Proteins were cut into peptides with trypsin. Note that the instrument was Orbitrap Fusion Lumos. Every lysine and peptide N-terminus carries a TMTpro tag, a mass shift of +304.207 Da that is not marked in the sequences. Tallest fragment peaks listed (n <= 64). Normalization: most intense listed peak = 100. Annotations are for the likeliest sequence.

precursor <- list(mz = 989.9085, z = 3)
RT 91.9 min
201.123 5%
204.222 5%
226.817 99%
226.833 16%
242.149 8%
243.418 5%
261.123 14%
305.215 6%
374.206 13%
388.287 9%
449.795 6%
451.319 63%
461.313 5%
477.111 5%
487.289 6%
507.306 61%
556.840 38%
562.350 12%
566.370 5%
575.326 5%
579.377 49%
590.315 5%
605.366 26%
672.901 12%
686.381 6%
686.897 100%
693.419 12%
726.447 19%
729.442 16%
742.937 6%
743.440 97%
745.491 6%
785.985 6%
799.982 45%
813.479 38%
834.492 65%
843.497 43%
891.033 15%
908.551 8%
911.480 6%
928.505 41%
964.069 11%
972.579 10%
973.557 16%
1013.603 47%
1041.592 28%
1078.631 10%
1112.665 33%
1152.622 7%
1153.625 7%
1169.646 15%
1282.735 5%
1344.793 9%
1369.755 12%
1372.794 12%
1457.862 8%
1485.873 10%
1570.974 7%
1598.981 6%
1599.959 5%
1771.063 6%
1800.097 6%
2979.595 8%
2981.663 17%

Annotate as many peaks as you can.
| m/z | ion |
|---|---|
| 686.897 | b9^2 |
| 743.440 | b10^2 |
| 834.492 | b12-H2O^2 |
| 451.319 | y1 |
| 507.306 | b6^2 |
| 579.377 | y2 |
| 1013.603 | b6 |
| 799.982 | b11^2 |
| 843.497 | b12^2 |
| 928.505 | y5 |
| 556.840 | b7^2 |
| 813.479 | y4 |
| 1112.665 | b7 |
| 1041.592 | y6 |
| 605.366 | b8^2 |
| 726.447 | y3 |
| 1169.646 | y7 |
| 891.033 | b13-H2O^2 |
| 261.123 | internal PY |
| 374.206 | internal PYL |
| 1372.794 | b9 |
| 1369.755 | y9 |
| 562.350 | y2-NH3 |
| 964.069 | b14^2 |
| 1485.873 | b10 |
| 1344.793 | a9 |
| 242.149 | internal IQ |
| 1153.625 | y7-NH3 isotope |
| 1152.622 | y7-NH3 |
| 449.795 | b5^2 |
| 487.289 | internal PYLL |
| 305.215 | tag ion |
| 911.480 | y5-NH3 |
| 1282.735 | y8 |
| 461.313 | b1 |
| 201.123 | internal LS |

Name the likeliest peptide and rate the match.
RPQVLDVPYLLSIQLDSFQK
Estimated probability: 99%
Lower-ranked matches: none